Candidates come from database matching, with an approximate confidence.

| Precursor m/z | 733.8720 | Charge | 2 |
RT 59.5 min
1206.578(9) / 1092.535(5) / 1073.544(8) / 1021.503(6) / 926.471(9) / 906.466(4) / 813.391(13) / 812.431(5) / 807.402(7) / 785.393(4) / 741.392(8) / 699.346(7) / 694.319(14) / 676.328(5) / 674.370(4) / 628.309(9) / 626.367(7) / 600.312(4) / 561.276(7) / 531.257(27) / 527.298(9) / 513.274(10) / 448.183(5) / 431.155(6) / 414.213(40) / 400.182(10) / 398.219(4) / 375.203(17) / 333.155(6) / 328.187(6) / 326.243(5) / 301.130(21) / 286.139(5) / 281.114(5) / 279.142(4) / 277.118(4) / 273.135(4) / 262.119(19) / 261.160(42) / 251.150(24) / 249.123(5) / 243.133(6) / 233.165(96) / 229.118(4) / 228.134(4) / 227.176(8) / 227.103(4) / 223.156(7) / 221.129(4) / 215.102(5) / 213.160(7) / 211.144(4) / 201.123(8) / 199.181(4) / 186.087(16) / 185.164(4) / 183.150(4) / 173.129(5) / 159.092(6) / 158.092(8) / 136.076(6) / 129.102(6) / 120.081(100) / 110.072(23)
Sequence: IFNADVIYHLFD
Chance of being right: 99%
Modified residues: none
Molecular formula: C71H99N15O19
Precursor mass error: +3.6 ppm
Share of listed intensity explained: 76%
Protein: Eukaryotic translation initiation factor 5B (FUN12, P39730)
Species: Saccharomyces cerevisiae
Identified fragments: 281.114 [y2] | 531.257 [y4] | 694.319 [y5] | 807.402 [y6] | 906.466 [y7] | 1021.503 [y8] | 1092.535 [y9] | 1206.578 [y10] | 261.160 [b2] | 375.203 [b3] | 1073.544 [b9] | 233.165 [a2] | 158.092 [internal NA-CO] | 185.164 [internal VI-CO] | 186.087 [internal NA] | 213.160 [internal VI] | 215.102 [internal DV] | 223.156 [internal HL-CO] | 251.150 [internal HL] | 262.119 [internal FN] | 273.135 [internal YH-CO] | 286.139 [internal ADV] | 301.130 [internal YH] | 328.187 [internal DVI] | 333.155 [internal FNA] | 398.219 [internal HLF] | 400.182 [internal NADV] | 414.213 [internal IYH] | 448.183 [internal FNAD] | 527.298 [internal IYHL] | 110.072 [imm H] | 120.081 [imm F] | 136.076 [imm Y]

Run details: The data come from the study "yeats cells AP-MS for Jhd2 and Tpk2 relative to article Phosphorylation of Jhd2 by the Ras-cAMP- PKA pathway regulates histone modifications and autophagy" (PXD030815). Sample species: Saccharomyces cerevisiae. Conditions of this sample: material: affinity-purified protein complexes from cell lysate; medium: YPD rich medium; time: grown to OD600 1.0; extract: anti-FLAG or IgG bead affinity purification, on-bead trypsin digest. Digestion protease: trypsin. Fragmentation by HCD; spectra measured on Q Exactive HF.